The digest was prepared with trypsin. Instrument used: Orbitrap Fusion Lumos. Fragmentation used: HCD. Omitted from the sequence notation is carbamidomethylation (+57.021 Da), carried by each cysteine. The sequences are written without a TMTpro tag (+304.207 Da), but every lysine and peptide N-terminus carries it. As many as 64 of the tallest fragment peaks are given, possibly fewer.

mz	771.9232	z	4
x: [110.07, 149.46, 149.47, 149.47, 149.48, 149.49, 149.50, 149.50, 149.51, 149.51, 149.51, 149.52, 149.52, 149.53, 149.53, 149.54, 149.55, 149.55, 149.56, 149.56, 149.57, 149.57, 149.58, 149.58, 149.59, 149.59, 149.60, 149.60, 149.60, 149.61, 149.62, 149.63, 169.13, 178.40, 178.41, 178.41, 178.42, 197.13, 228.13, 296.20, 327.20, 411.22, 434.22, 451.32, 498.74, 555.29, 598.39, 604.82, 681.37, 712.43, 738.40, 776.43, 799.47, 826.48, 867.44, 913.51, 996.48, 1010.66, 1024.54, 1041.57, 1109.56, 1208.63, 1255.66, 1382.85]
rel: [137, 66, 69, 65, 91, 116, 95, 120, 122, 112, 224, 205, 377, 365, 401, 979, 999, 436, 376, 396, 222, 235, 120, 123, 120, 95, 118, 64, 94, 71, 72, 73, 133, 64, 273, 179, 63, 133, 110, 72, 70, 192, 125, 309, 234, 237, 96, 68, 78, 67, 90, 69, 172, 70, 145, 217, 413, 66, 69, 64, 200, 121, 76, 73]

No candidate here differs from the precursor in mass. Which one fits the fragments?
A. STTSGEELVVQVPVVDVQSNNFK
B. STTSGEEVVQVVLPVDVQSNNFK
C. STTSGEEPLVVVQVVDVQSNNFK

A (STTSGEELVVQVPVVDVQSNNFK).

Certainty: 0.99
Peaks accounted for: 451.32 y1, 598.39 y2, 712.43 y3, 826.48 y4, 913.51 y5, 1041.57 y6, 1255.66 y8, 681.37 b4, 738.40 b5, 867.44 b6, 996.48 b7, 1109.56 b8, 1208.63 b9, 1024.54 y6-NH3